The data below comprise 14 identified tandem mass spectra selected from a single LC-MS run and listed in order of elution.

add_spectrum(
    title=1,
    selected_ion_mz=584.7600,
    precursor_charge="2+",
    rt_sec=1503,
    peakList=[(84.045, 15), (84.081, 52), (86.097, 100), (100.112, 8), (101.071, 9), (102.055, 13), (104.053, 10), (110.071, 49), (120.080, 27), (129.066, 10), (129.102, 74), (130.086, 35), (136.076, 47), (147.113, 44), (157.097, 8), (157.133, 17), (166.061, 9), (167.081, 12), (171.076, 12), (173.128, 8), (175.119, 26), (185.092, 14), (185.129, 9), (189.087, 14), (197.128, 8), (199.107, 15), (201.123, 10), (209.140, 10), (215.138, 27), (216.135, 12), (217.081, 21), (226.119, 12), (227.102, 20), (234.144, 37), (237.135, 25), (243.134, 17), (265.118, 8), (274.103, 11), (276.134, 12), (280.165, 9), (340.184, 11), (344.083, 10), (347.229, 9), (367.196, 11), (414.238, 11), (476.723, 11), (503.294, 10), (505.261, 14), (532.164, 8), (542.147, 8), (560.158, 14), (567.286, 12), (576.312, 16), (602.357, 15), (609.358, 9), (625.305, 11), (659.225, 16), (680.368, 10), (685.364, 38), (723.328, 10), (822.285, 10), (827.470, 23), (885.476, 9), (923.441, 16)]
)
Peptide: TDGC[+45.9877]HVYLSK
ID confidence: probable, 90%
Alternatives: nothing close
Fragment annotation: 86.10 = imm L/I, 129.10 = y1-H2O, 84.08 = imm K-NH3, 110.07 = imm H, 136.08 = imm Y, 147.11 = y1, 234.14 = y2, 130.09 = y1-NH3, 217.08 = b2, 659.23 = b6, 560.16 = b5, 189.09 = a2, 216.14 = y2-H2O, 476.72 = y8 2+, 274.10 = b3, 344.08 = int. GC[+45.9877]H, 822.29 = b7, 609.36 = y5, 347.23 = y3, 542.15 = b5-H2O, 532.16 = a5

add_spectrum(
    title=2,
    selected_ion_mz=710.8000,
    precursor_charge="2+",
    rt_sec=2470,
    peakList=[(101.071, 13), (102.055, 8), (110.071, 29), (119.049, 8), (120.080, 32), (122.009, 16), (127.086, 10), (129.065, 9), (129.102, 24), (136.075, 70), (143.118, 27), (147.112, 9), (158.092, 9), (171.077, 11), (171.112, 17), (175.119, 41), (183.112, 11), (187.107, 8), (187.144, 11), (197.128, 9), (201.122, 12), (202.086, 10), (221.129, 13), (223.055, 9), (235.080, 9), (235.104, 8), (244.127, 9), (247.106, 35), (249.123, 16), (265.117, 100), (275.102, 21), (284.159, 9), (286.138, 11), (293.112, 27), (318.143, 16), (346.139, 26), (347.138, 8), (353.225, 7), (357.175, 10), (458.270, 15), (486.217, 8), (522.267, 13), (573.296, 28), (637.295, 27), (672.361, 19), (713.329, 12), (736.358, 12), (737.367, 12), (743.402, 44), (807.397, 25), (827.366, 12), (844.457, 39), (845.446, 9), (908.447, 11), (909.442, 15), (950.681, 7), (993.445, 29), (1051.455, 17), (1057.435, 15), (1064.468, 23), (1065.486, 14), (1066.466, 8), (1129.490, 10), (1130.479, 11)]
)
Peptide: EYAC[+45.9877]TAVDM[+15.9949]ISR
ID confidence: probable, 90%
Alternatives: nothing close
Fragment annotation: 265.12 = a2, 136.08 = imm Y, 743.40 = y7-CH4SO, 175.12 = y1, 993.45 = y9-CH4SO, 573.30 = y5-CH4SO, 637.30 = y5, 293.11 = b2, 346.14 = b3-H2O, 807.40 = y7, 275.10 = b2-H2O, 672.36 = y6-CH4SO, 1057.44 = y9, 458.27 = y4-CH4SO, 522.27 = y4, 736.36 = y6, 286.14 = int. AVD, 908.45 = y8, 158.09 = y1-NH3, 102.06 = a1

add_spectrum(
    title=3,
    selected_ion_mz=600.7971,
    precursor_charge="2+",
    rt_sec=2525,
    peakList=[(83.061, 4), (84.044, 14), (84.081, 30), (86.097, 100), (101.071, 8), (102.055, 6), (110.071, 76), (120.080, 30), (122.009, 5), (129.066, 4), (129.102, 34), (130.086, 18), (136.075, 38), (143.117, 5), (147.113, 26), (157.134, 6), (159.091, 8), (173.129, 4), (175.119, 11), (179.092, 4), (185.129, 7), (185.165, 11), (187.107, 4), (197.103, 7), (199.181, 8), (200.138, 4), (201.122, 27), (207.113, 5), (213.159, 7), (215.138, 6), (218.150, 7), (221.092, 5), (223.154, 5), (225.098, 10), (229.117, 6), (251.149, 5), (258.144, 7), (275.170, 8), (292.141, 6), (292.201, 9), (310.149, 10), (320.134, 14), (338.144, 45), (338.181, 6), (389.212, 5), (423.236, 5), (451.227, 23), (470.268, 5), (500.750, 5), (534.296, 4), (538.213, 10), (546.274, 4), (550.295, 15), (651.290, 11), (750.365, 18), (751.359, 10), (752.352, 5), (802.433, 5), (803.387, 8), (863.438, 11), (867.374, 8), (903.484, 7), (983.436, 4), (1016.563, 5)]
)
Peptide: [+42.0106]-ASHLVLC[+45.9877]NGAK
ID confidence: probable, 90%
Alternatives: nothing close
Fragment annotation: 86.10 = imm L/I, 110.07 = imm H, 338.14 = b3, 129.10 = y1-H2O, 84.08 = imm K-NH3, 201.12 = y2-NH3, 147.11 = y1, 451.23 = b4, 750.37 = y7, 130.09 = y1-NH3, 550.30 = b5, 320.13 = b3-H2O, 185.17 = int. LV-CO, 651.29 = y6, 863.44 = y8, 538.21 = y5, 225.10 = int. SH, 310.15 = a3, 101.07 = int. GA-CO, 275.17 = y3, 213.16 = int. LV, 197.10 = int. SH-CO, 218.15 = y2, 258.14 = y3-NH3, 338.18 = int. SHL, 251.15 = int. HL, 223.15 = int. HL-CO, 389.21 = y4, 423.24 = a4, 500.75 = y9 2+, 200.14 = y2-H2O, 983.44 = b9, 129.07 = int. GA

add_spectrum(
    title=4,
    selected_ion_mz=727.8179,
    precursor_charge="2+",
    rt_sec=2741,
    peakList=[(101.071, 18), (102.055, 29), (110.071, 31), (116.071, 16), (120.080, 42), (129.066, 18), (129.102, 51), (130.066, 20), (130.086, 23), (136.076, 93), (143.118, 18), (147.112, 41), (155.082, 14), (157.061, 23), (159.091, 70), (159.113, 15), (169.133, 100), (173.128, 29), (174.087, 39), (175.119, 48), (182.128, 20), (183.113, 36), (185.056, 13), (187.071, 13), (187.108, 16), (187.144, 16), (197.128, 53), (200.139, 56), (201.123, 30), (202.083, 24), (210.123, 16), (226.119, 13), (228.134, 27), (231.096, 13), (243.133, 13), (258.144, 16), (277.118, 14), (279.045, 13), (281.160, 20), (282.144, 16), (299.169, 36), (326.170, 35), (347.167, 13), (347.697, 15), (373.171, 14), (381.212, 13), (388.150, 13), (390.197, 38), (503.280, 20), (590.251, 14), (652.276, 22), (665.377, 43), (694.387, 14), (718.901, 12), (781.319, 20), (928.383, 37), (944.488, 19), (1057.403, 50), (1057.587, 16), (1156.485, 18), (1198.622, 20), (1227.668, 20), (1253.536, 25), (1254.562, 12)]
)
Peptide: NSPVEFEC[+45.9877]INEK
ID confidence: probable, 90%
Alternatives: nothing close
Fragment annotation: 129.10 = y1-H2O, 120.08 = imm F, 147.11 = y1, 174.09 = a2, 390.20 = y3, 928.38 = y7, 326.17 = int. PVE, 102.06 = imm E, 1253.54 = y10, 202.08 = b2, 130.09 = y1-NH3, 652.28 = y5, 503.28 = y4, 781.32 = y6, 1156.49 = y9, 258.14 = y2-H2O, 373.17 = y3-NH3, 185.06 = b2-NH3

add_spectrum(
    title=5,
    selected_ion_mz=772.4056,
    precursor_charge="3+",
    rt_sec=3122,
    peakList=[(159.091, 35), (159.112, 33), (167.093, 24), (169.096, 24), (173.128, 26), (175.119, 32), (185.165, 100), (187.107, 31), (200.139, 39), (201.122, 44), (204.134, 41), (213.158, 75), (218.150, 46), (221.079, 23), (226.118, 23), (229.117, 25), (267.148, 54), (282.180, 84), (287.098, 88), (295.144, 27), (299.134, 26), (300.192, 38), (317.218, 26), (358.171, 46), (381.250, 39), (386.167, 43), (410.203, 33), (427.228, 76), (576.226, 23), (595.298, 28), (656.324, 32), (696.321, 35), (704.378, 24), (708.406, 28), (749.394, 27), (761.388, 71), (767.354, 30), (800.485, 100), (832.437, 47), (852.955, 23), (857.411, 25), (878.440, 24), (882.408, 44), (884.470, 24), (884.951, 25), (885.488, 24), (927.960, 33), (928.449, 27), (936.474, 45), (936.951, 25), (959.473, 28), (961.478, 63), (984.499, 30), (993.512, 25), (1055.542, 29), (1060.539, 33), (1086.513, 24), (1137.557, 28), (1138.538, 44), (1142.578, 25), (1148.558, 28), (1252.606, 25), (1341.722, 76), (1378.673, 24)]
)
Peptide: VLSVC[+45.9877]PSNKPAIVEAGGMQALGK
ID confidence: probable, 90%
Alternatives: nothing close
Fragment annotation: 185.17 = a2, 282.18 = b3-H2O, 1341.72 = y14, 427.23 = int. PSNK, 213.16 = b2, 761.39 = y8, 961.48 = y10, 832.44 = y9, 204.13 = y2, 381.25 = b4-H2O, 300.19 = b3, 159.11 = y3 2+, 1060.54 = y11, 187.11 = y2-NH3, 299.13 = int. PSN, 317.22 = y3, 1142.58 = b11, 704.38 = y7, 884.47 = y18 2+

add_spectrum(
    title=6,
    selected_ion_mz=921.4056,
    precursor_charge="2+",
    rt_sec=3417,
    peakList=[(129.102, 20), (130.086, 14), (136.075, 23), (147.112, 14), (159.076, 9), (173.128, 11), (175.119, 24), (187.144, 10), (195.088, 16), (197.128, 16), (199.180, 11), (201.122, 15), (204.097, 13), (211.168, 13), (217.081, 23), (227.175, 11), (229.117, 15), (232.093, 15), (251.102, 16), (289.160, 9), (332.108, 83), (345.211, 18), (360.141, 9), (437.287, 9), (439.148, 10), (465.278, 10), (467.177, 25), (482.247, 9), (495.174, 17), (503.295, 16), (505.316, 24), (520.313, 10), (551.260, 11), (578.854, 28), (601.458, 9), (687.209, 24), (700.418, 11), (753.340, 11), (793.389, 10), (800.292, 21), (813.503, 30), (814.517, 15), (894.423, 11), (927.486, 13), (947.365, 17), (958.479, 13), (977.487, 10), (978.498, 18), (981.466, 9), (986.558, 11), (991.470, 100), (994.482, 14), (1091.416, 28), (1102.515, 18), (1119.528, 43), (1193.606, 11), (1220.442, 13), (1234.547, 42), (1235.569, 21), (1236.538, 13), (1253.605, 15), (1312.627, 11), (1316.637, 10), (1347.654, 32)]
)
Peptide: TDDYLDQPC[+45.9877]LETINR
ID confidence: probable, 90%
Alternatives: nothing close
Fragment annotation: 991.47 = y8, 332.11 = b3, 1119.53 = y9, 1234.55 = y10, 1347.65 = y11, 467.18 = a4, 175.12 = y1, 136.08 = imm Y, 217.08 = b2, 1102.52 = y9-NH3, 495.17 = b4, 503.30 = y4, 894.42 = y7, 551.26 = y9-H2O 2+, 289.16 = y2, 360.14 = int. PC[+45.9877]L

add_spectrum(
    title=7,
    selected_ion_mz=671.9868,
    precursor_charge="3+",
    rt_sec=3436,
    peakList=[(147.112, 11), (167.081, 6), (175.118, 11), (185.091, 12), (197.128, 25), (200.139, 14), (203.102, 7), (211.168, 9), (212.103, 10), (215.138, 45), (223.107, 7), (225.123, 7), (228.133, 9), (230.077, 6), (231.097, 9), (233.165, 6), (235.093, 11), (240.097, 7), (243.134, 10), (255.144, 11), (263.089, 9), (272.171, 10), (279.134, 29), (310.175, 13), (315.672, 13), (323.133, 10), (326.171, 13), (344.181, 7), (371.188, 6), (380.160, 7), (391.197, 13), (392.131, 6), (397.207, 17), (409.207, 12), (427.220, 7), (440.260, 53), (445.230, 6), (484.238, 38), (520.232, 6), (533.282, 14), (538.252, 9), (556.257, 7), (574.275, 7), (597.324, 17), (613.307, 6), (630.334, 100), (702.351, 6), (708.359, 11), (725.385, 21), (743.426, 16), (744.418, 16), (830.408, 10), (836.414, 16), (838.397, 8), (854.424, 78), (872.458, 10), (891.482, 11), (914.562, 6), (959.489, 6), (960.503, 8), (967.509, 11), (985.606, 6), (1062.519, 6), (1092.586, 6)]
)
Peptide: LTEAQSFDYSEIPNFPR
ID confidence: secure, 99%
Alternatives: nothing close
Calculated mass: 2012.9480 Da | Precursor mass error: -4.7 ppm
Fragment annotation: 630.33 = y5, 215.14 = b2, 197.13 = b2-H2O, 397.21 = b4-H2O, 743.43 = y6, 533.28 = y4, 326.17 = b3-H2O, 315.67 = y5 2+, 255.14 = y2-NH3, 175.12 = y1, 872.46 = y7, 272.17 = y2, 427.22 = int. SEIP, 344.18 = b3, 959.49 = y8, 613.31 = y5-NH3

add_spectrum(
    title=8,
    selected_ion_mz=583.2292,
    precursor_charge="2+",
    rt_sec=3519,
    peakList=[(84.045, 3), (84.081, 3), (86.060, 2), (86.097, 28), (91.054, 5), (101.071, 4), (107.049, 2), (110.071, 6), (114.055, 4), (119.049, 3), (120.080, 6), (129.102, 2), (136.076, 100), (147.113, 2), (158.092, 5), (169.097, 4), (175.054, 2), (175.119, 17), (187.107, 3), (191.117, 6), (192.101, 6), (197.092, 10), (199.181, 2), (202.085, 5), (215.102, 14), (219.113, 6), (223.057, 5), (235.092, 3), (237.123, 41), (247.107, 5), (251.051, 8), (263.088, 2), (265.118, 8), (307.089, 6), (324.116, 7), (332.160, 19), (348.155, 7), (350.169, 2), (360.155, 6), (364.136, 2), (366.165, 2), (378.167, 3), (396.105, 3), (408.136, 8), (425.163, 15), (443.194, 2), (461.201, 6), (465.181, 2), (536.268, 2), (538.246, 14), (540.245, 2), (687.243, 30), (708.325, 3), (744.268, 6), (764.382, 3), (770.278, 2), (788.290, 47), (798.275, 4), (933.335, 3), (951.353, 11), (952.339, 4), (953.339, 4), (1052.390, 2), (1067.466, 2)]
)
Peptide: [+42.0106]-ATYTC[+45.9877]ITC[+45.9877]R
ID confidence: probable, 90%
Alternatives: nothing close
Fragment annotation: 136.08 = imm Y, 788.29 = y6, 237.12 = int. TY-CO, 687.24 = y5, 86.10 = imm L/I, 175.12 = y1, 425.16 = y3, 215.10 = b2, 538.25 = y4, 951.35 = y7, 197.09 = b2-H2O, 265.12 = int. TY, 251.05 = int. TC[+45.9877], 408.14 = y3-NH3, 348.16 = int. TYT-H2O, 324.12 = y2, 360.16 = b3-H2O, 307.09 = y2-NH3, 461.20 = b4-H2O, 247.11 = int. TY-H2O, 158.09 = y1-NH3, 223.06 = int. TC[+45.9877]-CO, 114.06 = b1, 187.11 = a2, 235.09 = int. C[+45.9877]I-CO, 933.34 = y7-H2O, 378.17 = b3, 364.14 = int. TC[+45.9877]I, 350.17 = a3, 366.17 = int. TYT, 86.06 = a1, 770.28 = y6-H2O, 465.18 = int. TC[+45.9877]IT, 263.09 = int. C[+45.9877]I

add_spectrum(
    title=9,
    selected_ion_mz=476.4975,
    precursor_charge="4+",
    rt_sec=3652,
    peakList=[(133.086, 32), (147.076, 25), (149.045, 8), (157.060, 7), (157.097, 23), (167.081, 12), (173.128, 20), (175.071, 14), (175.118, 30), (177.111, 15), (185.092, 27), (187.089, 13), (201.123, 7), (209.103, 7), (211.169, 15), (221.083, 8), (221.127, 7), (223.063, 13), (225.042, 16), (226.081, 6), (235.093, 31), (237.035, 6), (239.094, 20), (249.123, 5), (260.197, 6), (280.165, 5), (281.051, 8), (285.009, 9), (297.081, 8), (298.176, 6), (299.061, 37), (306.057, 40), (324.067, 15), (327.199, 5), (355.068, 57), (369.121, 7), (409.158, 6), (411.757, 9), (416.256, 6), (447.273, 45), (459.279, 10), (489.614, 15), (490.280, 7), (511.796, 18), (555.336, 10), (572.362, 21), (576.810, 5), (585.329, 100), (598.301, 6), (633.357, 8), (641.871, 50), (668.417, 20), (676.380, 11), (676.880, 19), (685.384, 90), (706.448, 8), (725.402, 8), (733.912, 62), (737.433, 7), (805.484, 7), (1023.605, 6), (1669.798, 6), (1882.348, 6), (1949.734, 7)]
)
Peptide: SSC[+45.9877]LPSIFEAHIAGLRR
ID confidence: probable, 90%
Alternatives: nothing close
Fragment annotation: 585.33 = y10 2+, 685.38 = y12 2+, 733.91 = y13 2+, 641.87 = y11 2+, 447.27 = y8 2+, 306.06 = b3-H2O, 175.12 = y1, 185.09 = int. PS, 147.08 = a2, 157.10 = int. PS-CO, 572.36 = y5, 668.42 = y6-NH3, 173.13 = int. SI-CO, 676.88 = y12-NH3 2+, 511.80 = y9 2+, 489.61 = y13 3+, 324.07 = b3, 175.07 = b2, 167.08 = int. PS-H2O, 676.38 = y12-H2O 2+, 555.34 = y5-NH3, 411.76 = y7 2+, 725.40 = y13-NH3 2+, 633.36 = y11-NH3 2+, 805.48 = y7-NH3, 157.06 = b2-H2O, 201.12 = int. SI, 209.10 = int. AH, 298.18 = int. LPS, 237.04 = int. SC[+45.9877], 576.81 = y10-NH3 2+, 280.17 = int. LPS-H2O

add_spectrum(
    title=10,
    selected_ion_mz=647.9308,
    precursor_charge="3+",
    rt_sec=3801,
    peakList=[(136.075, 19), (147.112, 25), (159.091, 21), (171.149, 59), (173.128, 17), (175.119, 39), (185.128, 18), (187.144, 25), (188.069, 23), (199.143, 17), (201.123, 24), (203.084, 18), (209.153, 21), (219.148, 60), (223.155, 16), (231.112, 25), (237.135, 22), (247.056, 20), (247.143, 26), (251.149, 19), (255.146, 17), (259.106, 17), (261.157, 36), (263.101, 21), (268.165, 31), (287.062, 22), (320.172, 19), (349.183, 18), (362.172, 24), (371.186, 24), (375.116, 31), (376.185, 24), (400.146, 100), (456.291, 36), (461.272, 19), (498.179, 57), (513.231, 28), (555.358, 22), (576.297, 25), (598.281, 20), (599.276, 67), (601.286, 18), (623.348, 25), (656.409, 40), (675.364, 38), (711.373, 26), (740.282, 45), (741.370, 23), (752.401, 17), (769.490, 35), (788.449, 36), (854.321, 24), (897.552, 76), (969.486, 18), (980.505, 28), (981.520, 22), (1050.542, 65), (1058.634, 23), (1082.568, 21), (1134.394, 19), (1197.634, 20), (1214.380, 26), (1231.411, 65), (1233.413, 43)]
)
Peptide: VVIC[+45.9877]HLPC[+45.9877]MNGGQC[+45.9877]SSR
ID confidence: probable, 90%
Alternatives: nothing close
Fragment annotation: 400.15 = int. IC[+45.9877]H, 1231.41 = y11, 171.15 = a2, 498.18 = y4, 740.28 = y7, 175.12 = y1, 513.23 = int. IC[+45.9877]HL, 1214.38 = y11-NH3, 711.37 = b6, 854.32 = y8, 598.28 = b5, 349.18 = y3, 199.14 = b2

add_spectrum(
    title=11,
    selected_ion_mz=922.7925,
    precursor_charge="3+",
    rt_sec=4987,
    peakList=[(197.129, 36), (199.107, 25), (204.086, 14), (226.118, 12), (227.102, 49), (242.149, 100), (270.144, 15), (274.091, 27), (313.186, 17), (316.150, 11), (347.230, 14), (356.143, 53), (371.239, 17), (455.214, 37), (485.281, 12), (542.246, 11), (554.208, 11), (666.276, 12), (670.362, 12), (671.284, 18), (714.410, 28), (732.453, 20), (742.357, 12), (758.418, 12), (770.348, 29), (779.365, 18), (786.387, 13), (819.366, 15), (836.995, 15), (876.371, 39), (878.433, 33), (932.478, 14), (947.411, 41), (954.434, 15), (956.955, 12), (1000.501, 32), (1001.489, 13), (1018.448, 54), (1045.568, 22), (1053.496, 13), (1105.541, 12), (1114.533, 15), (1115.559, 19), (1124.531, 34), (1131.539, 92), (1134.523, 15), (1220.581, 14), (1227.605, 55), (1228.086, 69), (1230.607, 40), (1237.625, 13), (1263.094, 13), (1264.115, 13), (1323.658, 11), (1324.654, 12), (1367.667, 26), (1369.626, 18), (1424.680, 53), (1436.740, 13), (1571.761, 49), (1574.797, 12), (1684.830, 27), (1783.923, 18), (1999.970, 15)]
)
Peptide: AAVAPEEVSEVIFGHVLAAGC[+45.9877]GQNPVR
ID confidence: probable, 90%
Alternatives: nothing close
Fragment annotation: 242.15 = b3, 1131.54 = y11, 1227.61 = y23 2+, 1018.45 = y10, 1424.68 = y14, 356.14 = int. PEE, 1571.76 = y15, 227.10 = int. PE, 947.41 = y9, 1230.61 = y12, 876.37 = y8, 455.21 = int. PEEV, 197.13 = int. PV, 1000.50 = y19 2+, 1684.83 = y16, 1367.67 = y13, 199.11 = int. PE-CO, 671.28 = int. PEEVSE, 1783.92 = y17, 371.24 = y3, 313.19 = b4, 1999.97 = y19, 1114.53 = y21 2+, 819.37 = y7, 786.39 = y15 2+, 1263.09 = y24 2+, 670.36 = y6, 485.28 = y4, 1105.54 = y21-H2O 2+, 1324.65 = b13-H2O, 542.25 = int. PEEVS, 316.15 = int. EVS

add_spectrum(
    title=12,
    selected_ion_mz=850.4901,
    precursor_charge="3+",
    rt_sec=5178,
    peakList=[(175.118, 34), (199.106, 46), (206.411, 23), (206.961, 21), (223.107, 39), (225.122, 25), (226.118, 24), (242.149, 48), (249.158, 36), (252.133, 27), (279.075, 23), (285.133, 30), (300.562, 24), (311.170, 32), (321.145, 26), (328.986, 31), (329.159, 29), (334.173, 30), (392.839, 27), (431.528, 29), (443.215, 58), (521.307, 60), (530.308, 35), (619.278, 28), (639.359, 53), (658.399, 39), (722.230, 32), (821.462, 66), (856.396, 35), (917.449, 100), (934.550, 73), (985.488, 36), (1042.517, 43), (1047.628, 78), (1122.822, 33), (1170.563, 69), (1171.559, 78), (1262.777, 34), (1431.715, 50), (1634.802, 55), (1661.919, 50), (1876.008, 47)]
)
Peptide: TPAWYLKSIVETILIYKHFVK
ID confidence: probable, 90%
Alternatives: nothing close
Calculated mass: 2548.4458 Da | Precursor mass error: +1.1 ppm
Fragment annotation: 1047.63 = y8, 934.55 = y7, 821.46 = y6, 242.15 = a3, 199.11 = b2, 658.40 = y5, 530.31 = y4, 619.28 = b5, 252.13 = b3-H2O

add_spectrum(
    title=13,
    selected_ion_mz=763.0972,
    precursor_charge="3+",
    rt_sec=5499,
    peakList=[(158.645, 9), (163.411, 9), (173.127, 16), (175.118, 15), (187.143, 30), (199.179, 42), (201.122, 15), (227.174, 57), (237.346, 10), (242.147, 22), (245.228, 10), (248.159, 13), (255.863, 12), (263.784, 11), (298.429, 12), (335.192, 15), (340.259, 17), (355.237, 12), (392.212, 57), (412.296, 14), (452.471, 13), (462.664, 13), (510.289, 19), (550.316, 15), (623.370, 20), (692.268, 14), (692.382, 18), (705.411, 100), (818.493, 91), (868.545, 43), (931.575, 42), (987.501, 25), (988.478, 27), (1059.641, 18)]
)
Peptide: LLIAGTESSDLQQILSLLGSTK
ID confidence: probable, 90%
Alternatives: nothing close
Calculated mass: 2286.2682 Da | Precursor mass error: +0.7 ppm
Fragment annotation: 705.41 = y7, 818.49 = y8, 392.21 = y4, 227.17 = b2, 199.18 = a2, 931.58 = y9, 987.50 = b10, 242.15 = int. LQ, 1059.64 = y10, 340.26 = b3, 173.13 = int. LS-CO, 335.19 = y3, 201.12 = int. LS, 248.16 = y2

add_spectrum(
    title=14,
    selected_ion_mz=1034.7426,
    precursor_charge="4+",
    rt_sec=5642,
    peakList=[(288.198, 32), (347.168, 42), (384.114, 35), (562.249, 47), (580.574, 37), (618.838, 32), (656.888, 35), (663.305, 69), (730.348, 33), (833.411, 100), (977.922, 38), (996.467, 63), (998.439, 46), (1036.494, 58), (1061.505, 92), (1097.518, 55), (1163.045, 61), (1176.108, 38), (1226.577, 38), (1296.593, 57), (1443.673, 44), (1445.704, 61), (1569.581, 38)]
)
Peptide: C[+45.9877]PHPLTFDVNNPLHLDYVMAAANLFAQTYGLTGSQDR
ID confidence: probable, 90%
Alternatives: nothing close
Fragment annotation: 833.41 = y8, 1061.51 = b18 2+, 663.31 = y6, 996.47 = y9, 1296.59 = y12, 1097.52 = y10, 562.25 = y5, 1443.67 = y13, 347.17 = int. FAQ, 384.11 = b3

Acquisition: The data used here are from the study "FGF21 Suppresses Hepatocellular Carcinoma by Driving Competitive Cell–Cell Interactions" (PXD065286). The material is from Canis lupus familiaris. MDCK cells with Tet-induced Scrib shRNA, biotin-switch assay, S-nitrosylated cysteines labelled with iodoTMT, anti-FLAG immunoprecipitation of ASK1, tryptic digestion, LC-MS/MS on Q Exactive. Sample conditions: strain: MDCK; material: cells; genotype: FLAG-tagged ASK1 stable expression with tetracycline-inducible Scrib shRNA; extract: biotin switch, anti-FLAG immunoprecipitation of ASK1, trypsin digest. The proteins underwent trypsin digestion. The measurements were made on Q Exactive.